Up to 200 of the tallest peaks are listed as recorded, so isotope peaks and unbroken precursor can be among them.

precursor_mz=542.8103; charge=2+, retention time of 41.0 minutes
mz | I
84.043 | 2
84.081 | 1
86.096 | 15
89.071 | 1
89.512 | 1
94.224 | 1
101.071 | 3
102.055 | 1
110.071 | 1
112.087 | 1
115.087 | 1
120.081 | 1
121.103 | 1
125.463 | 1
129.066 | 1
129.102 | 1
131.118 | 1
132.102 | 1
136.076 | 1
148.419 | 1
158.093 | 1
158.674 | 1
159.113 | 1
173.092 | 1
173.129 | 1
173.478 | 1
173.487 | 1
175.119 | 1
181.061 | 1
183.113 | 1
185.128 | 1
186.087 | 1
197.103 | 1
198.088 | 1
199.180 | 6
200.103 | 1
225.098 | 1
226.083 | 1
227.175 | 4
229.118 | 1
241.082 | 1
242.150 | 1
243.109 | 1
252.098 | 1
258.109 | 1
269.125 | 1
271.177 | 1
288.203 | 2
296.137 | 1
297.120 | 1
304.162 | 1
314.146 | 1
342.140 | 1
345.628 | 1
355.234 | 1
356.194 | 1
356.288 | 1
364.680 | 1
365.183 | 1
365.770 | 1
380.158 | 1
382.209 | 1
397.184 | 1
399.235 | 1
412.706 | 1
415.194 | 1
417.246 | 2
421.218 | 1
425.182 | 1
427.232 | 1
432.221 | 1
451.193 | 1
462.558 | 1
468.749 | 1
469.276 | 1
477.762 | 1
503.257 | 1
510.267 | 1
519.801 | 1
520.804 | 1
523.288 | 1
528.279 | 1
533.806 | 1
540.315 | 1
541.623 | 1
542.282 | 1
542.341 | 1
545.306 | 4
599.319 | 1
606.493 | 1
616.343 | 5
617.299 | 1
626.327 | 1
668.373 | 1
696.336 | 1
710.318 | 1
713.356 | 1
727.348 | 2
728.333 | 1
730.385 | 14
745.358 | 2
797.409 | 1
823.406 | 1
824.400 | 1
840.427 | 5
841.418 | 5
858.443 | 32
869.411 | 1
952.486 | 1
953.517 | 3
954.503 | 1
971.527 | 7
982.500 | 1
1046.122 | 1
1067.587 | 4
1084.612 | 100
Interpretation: ILQNAQERL (confidence 99%)
Mods: none; Calculated monoisotopic mass: 1083.6037 Da; Explained intensity: 87%; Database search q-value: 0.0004; Protein: SNARE-associated protein Snapin (SNAPIN, O95295); Protein's organism: Homo sapiens; Precursor neutral mass: 1083.606 Da; Residues the ladder does not order: none
Identified fragments:
- immonium E-H2O, 84.043
- immonium L/I, 86.096
- immonium Q, 101.071
- immonium E, 102.055
- immonium R-NH3, 112.087
- y1, 132.102
- int(NA-CO), 158.093
- int(NA), 186.087
- a2, 199.180
- int(AQ), 200.103
- b2, 227.175
- int(LQ), 242.150
- int(QN), 243.109
- int(QE), 258.109
- y2-NH3, 271.177
- y2, 288.203
- int(QNA), 314.146
- b3, 355.234
- int(LQN), 356.194
- y3-H2O, 399.235
- y3, 417.246
- int(LQNA), 427.232
- b8-NH3^2+, 468.749
- b4, 469.276
- b5-NH3, 523.288
- y4-NH3, 528.279
- precursor-H2O^2+, 533.806
- b5, 540.315
- y4, 545.306
- y5-NH3, 599.319
- y5, 616.343
- b6, 668.373
- y6-NH3, 713.356
- y6, 730.385
- b7, 797.409
- y7-H2O, 840.427
- y7-NH3, 841.418
- y7, 858.443
- b8, 953.517
- y8-NH3, 954.503
- y8, 971.527
- precursor, 1084.612

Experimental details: Origin (species): Homo sapiens. Recorded for this sample: run type: fraction series; strain: SK-N-MC expressing HLA-A*02:01; material: cells; health: Ewing sarcoma; treatment: untreated; extract: HLA class I peptides (bb7.2 immunoprecipitation); fraction: 5. No protease step here; the peptides were measured undigested. The spectra were recorded on Orbitrap Fusion.